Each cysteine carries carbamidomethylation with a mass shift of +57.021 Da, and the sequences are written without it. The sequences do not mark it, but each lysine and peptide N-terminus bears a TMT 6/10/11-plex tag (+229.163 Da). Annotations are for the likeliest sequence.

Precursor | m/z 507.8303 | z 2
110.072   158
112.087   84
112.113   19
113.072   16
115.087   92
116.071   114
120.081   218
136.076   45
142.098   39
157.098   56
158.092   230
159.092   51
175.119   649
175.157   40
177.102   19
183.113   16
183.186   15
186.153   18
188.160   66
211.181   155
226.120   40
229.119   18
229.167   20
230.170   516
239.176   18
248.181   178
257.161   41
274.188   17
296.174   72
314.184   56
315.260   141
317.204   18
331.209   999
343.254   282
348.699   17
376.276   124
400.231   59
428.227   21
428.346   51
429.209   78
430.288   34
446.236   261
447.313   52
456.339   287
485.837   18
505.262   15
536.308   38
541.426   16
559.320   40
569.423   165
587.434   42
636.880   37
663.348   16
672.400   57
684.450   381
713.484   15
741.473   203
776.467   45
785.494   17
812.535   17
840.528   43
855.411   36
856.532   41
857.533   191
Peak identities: [(175.12, "y_1"), (274.19, "y_2"), (331.21, "y_3"), (446.24, "y_4"), (559.32, "y_5"), (672.40, "y_6"), (343.25, "b_1"), (456.34, "b_2"), (569.42, "b_3"), (684.45, "b_4"), (741.47, "b_5"), (158.09, "y_1-NH3"), (257.16, "y_2-NH3"), (314.18, "y_3-NH3"), (428.23, "y_4-H2O"), (429.21, "y_4-NH3"), (315.26, "a_1"), (428.35, "a_2"), (541.43, "a_3"), (157.10, "int. GV"), (229.12, "int. LN[+0.9840]"), (112.09, "immonium R-NH3"), (230.17, "intact tag")]
Match: LLLN[+0.9840]GVR (99%)
Elemental formula: C43[13C]4H84N11[15N]O12; Calculated monoisotopic mass: 1013.6436 Da; Share of listed intensity explained: 67%; Backbone bonds with an ion: 6 of 6; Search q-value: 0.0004; Protein: Vitellogenin domain-containing protein (APOB, A0ABI7X5H2); Species: Felis catus; Measured neutral mass: 1013.646 Da; Order taken from the database: none

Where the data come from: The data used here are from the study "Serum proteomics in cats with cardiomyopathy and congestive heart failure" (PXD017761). Biological source: Felis catus. The study looks for serum protein biomarkers of feline primary cardiomyopathy with congestive heart failure. Serum from cats with cardiomyopathy and congestive heart failure, cats with asymptomatic cardiomyopathy and healthy cats was compared by TMT-based quantitative proteomics. Each run is a TMT sixplex pool of five samples plus a pooled internal standard. Sample details: material: serum. Proteins were proteolysed with trypsin. The mass spectrometer was Q Exactive.